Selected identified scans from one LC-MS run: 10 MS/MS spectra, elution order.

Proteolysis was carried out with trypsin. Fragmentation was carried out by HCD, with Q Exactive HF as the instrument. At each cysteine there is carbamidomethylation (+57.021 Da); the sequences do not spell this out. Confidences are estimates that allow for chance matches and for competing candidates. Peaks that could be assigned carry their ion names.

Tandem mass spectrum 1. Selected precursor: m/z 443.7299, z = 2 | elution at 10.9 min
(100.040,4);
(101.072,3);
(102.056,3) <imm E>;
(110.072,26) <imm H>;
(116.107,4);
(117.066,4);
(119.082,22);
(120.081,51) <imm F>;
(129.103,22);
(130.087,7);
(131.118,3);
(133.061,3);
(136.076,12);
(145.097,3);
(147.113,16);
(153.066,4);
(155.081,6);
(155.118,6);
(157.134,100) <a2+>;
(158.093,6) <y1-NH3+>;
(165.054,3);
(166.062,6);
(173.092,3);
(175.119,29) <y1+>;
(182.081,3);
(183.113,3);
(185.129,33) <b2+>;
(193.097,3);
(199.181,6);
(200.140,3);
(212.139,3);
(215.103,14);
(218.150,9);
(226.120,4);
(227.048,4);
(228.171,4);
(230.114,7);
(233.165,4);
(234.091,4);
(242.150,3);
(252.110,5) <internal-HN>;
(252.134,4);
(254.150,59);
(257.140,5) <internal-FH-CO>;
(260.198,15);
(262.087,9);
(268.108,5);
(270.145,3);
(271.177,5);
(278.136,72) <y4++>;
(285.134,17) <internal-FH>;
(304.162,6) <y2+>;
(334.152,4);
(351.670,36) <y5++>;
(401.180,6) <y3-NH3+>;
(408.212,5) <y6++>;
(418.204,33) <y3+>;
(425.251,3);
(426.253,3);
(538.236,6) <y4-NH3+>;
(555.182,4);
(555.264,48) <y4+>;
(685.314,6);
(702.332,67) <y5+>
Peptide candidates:
1. AIFHNER - confident, 99%
Cleavages seen: 6 of 6
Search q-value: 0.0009

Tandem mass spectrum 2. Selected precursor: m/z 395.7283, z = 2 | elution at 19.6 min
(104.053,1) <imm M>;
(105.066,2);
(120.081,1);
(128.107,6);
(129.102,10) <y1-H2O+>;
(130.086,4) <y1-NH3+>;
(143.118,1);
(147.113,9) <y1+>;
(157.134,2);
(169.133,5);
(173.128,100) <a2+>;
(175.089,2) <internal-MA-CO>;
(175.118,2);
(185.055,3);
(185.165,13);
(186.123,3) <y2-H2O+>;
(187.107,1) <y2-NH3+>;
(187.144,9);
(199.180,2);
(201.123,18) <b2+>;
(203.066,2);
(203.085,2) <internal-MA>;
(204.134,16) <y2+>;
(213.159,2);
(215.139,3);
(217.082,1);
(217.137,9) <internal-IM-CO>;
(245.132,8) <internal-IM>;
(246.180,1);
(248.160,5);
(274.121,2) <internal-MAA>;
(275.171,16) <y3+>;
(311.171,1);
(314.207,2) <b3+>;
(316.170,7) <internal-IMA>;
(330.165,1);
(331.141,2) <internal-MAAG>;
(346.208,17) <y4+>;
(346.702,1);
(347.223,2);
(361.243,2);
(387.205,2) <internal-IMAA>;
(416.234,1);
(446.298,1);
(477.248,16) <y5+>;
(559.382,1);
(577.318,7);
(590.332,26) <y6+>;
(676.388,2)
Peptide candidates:
1. SIIMAAGK - confident, 99%
Cleavages seen: 6 of 7
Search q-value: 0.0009

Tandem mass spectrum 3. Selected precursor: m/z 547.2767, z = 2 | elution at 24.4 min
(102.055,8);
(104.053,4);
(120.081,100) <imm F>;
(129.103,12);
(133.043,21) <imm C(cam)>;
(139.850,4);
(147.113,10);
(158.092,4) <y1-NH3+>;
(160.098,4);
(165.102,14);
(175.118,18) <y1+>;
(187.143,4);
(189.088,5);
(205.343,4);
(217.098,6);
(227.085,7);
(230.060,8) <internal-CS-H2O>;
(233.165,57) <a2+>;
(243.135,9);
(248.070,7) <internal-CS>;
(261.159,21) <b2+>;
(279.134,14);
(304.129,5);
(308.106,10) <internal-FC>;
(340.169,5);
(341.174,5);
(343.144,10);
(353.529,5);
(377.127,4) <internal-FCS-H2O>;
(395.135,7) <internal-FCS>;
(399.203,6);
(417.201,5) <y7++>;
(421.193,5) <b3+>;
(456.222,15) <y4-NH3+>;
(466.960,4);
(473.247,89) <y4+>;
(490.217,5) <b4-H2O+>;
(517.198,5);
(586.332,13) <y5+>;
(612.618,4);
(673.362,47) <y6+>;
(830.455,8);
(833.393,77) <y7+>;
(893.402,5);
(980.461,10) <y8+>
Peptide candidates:
1. IFCSIPSNR - confident, 99%
Cleavages seen: 6 of 8
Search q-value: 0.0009

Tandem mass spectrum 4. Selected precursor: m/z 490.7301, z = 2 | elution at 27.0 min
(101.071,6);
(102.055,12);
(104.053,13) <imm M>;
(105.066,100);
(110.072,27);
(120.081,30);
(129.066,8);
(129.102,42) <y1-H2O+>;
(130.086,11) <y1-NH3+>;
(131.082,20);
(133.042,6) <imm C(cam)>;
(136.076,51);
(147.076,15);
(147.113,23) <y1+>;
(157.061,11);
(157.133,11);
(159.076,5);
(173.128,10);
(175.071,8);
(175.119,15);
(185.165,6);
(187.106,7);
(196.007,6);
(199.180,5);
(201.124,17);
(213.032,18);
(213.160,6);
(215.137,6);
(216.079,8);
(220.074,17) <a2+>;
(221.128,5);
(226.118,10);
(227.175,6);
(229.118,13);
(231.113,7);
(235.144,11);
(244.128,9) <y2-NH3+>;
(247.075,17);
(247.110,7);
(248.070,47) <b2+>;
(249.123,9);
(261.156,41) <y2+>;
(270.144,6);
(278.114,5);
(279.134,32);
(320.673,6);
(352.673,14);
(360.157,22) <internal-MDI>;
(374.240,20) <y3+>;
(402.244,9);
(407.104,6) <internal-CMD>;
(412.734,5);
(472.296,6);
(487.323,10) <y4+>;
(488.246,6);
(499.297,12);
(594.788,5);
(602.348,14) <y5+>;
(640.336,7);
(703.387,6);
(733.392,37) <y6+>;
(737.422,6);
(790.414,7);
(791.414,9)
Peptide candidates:
1. SCMDILNK - confident, 99%
Cleavages seen: 6 of 7
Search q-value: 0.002

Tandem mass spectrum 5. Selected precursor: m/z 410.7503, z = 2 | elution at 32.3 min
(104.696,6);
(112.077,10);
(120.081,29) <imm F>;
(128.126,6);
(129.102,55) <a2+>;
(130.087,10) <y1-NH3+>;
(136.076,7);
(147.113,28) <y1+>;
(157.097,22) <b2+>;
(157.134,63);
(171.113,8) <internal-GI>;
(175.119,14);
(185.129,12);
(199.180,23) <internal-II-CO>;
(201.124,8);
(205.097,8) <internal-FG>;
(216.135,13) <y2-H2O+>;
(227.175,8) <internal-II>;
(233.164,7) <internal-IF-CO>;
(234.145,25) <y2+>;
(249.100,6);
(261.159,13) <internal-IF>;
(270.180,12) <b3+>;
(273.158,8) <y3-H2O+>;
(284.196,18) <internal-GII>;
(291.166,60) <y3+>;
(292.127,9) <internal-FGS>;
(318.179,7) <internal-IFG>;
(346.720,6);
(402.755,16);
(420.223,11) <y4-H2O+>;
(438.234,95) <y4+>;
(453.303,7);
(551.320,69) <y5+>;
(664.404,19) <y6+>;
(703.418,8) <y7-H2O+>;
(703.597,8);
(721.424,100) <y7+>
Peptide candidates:
1. VGIIFGSK - confident, 99%
Cleavages seen: 7 of 7
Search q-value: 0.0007

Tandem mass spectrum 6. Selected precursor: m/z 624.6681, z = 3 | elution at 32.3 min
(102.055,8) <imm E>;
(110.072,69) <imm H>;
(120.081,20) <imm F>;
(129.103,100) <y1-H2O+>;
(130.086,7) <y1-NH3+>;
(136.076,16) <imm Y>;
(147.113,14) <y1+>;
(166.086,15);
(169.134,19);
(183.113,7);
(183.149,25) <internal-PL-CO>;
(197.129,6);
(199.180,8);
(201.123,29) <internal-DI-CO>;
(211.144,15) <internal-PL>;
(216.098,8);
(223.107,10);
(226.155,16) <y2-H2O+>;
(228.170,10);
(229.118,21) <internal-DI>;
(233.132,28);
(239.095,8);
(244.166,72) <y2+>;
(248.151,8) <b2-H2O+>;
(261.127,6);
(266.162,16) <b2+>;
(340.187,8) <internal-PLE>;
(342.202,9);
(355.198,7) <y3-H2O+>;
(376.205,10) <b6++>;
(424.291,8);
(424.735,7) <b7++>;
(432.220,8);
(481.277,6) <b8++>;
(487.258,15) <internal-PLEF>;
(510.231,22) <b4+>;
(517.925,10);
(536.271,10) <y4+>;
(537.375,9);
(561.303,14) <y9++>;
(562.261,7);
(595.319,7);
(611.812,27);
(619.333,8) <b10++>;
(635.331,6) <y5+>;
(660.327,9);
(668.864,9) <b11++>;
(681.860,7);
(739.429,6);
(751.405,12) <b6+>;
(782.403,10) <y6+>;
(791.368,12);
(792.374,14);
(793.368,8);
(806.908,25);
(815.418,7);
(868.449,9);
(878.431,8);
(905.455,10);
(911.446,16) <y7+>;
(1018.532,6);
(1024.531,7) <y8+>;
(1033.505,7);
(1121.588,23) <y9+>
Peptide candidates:
1. HKEDIKPLEFVYEPK - confident, 99%
Cleavages seen: 10 of 14
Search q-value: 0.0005

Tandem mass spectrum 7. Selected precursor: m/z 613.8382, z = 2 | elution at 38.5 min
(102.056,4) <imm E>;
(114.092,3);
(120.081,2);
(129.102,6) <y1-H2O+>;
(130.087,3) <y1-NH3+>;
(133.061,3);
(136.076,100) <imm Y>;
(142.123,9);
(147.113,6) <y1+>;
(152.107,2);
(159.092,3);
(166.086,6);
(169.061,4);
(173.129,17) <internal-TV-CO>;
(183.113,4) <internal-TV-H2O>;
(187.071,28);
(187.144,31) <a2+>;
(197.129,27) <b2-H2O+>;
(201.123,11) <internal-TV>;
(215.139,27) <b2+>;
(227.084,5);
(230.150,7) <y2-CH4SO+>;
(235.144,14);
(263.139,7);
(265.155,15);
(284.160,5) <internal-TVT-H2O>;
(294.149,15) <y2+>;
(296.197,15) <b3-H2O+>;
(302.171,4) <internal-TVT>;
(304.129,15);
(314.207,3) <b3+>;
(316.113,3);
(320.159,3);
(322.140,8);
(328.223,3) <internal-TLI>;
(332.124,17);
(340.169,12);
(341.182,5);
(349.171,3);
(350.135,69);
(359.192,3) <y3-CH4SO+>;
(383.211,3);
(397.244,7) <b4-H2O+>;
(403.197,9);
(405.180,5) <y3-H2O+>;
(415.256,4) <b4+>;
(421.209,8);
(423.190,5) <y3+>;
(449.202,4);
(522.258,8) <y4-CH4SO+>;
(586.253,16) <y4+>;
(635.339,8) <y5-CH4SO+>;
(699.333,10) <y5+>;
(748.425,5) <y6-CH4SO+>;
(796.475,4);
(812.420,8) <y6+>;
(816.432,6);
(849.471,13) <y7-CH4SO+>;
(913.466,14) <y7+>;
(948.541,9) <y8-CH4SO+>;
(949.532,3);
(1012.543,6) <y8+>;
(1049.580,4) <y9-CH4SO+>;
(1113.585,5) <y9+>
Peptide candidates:
1. ITVTLIYEM[+15.9949]K - confident, 99%
Cleavages seen: 9 of 9
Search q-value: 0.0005

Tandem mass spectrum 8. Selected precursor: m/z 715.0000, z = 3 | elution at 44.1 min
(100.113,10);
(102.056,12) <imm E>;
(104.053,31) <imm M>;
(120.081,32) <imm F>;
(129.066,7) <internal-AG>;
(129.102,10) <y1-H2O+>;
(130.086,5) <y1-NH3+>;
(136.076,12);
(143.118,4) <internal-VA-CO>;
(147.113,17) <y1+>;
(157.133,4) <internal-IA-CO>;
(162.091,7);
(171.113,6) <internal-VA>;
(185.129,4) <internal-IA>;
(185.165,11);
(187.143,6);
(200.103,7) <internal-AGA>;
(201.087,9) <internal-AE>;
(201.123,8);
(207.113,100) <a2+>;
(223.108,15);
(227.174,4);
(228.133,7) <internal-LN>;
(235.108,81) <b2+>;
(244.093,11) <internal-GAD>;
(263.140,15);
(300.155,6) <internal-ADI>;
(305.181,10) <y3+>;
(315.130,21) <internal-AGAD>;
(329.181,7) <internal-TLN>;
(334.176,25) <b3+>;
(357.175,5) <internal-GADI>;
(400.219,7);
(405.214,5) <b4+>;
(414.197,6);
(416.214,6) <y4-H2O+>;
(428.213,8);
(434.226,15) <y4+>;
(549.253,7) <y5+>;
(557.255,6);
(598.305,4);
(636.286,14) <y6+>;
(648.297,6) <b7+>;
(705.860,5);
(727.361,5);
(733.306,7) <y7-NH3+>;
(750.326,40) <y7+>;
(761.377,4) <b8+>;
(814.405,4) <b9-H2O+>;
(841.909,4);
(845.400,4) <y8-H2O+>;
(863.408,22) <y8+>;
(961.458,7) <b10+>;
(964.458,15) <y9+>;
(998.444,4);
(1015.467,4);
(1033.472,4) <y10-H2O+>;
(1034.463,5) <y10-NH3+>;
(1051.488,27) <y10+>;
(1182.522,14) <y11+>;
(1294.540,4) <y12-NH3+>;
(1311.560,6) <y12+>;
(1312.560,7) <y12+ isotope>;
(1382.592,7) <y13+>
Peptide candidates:
1. SFVAGADIAEMSTLNSDEGTK - confident, 99%
Cleavages seen: 16 of 20
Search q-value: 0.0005

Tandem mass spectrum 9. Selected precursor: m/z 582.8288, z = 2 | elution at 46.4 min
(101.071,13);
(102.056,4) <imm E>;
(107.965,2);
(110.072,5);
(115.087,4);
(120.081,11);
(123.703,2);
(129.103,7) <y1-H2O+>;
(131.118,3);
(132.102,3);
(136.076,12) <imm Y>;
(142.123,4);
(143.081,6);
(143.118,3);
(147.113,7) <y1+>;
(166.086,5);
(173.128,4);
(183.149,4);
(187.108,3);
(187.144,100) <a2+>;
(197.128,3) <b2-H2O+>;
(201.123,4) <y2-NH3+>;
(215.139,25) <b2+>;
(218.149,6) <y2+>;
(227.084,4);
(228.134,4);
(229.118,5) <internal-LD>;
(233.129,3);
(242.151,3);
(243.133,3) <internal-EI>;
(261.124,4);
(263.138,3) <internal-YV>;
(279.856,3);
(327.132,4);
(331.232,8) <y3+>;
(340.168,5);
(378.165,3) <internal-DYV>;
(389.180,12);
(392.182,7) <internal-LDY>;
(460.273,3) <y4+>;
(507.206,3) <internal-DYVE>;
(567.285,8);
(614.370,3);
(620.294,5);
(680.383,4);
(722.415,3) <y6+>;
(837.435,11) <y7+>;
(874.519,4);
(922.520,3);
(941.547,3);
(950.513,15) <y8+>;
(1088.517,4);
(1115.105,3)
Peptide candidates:
1. TILDYVEIAK - confident, 99%
Cleavages seen: 7 of 9
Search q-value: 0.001

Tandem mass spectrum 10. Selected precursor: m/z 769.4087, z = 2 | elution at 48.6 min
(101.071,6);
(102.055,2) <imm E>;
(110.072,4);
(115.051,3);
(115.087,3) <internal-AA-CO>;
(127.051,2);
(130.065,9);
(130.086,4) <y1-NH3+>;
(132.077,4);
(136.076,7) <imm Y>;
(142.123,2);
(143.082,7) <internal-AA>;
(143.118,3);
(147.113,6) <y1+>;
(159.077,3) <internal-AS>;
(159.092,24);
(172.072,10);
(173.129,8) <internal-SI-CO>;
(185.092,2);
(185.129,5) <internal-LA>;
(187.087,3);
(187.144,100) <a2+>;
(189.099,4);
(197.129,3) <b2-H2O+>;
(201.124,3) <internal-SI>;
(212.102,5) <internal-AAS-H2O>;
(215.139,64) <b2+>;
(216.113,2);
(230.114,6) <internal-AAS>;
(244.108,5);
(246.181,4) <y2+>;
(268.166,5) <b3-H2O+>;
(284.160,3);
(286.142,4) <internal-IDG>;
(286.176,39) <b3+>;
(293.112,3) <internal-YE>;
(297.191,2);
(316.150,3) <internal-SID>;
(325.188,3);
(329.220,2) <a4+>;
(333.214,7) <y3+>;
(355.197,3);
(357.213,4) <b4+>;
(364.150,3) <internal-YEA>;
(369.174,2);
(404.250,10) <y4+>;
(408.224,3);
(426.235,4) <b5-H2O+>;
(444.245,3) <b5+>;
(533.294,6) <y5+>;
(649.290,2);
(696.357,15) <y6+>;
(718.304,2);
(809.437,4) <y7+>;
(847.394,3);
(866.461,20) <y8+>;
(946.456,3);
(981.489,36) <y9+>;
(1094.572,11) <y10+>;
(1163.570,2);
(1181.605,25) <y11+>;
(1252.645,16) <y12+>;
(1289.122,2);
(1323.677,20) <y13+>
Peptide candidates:
1. TLAASIDGIYEASVK - confident, 99%
Cleavages seen: 13 of 14
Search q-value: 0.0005